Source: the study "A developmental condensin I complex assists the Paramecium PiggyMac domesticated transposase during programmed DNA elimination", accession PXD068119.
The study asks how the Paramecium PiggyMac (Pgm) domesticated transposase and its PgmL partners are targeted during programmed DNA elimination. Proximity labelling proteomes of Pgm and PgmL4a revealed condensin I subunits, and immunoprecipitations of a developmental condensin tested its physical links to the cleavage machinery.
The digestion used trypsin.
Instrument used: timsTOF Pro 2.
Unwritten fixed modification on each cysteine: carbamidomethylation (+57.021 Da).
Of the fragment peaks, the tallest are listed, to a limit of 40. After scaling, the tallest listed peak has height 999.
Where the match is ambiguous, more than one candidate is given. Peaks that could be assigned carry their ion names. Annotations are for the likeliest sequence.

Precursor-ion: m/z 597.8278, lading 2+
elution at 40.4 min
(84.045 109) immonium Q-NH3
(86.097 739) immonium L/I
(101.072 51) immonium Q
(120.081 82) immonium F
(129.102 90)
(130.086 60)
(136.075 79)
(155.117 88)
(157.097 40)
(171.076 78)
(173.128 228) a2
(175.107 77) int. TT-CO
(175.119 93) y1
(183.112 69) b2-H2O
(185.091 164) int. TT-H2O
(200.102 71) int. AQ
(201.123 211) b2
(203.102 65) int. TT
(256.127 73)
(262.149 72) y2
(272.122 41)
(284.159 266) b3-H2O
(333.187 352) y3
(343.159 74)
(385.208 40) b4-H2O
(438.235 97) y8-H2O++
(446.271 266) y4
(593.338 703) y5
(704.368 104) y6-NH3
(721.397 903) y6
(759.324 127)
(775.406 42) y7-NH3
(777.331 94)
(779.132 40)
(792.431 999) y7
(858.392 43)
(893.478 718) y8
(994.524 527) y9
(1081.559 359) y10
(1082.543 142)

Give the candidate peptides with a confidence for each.
LSTTAQFIASR 0.99

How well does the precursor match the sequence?
We calculate m/z 597.8275, so the error is +0.5 ppm.